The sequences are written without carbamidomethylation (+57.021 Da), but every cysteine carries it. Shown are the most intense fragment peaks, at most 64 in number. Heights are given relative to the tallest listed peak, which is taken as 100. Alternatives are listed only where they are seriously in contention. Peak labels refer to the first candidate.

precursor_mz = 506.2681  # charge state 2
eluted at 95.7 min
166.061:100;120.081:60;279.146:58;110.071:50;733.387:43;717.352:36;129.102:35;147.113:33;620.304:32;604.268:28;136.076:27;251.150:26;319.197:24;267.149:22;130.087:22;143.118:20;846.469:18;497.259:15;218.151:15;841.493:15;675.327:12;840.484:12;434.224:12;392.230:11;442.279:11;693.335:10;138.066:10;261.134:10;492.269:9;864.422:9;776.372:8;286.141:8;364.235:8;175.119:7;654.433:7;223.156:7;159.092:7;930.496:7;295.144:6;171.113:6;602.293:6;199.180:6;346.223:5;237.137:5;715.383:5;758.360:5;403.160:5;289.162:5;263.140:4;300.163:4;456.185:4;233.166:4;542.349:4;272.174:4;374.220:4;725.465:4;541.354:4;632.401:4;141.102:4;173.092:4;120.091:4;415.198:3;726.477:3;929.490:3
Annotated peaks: 147.11 is y(1), 218.15 is y(2), 319.20 is y(3), 434.22 is y(4), 620.30 is y(5), 733.39 is y(6), 846.47 is y(7), 166.06 is b(1), 279.15 is b(2), 392.23 is b(3), 693.34 is b(5), 129.10 is y(1)-H2O, 130.09 is y(1)-NH3, 602.29 is y(5)-H2O, 715.38 is y(6)-H2O, 261.13 is b(2)-H2O, 374.22 is b(3)-H2O, 675.33 is b(5)-H2O, 776.37 is b(6)-H2O, 138.07 is a(1), 251.15 is a(2), 364.24 is a(3), 497.26 is prec-H2O²⁺, 173.09 is int. TA, 403.16 is int. WDT, 415.20 is int. IWD, 110.07 is immonium H, 159.09 is immonium W
First choice: (fo)-HLIWDTAK
Assignment confidence: 90%
Alternative assignments: nothing close
Formula: C47H70N12O13 | Precursor error: +3.1 ppm | Explained intensity: 61% | Backbone bonds with an ion: 7 of 7 | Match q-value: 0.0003 | Protein match: Succinate dehydrogenase [ubiquinone] cytochrome b subunit, mitochondrial (SDH3, P33421) | Taxon: Saccharomyces cerevisiae

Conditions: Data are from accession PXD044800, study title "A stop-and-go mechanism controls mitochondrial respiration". Organism(s): Saccharomyces cerevisiae. Experimental condition: material: mitochondria. For digestion, trypsin was used. The instrument used was Orbitrap Exploris 480.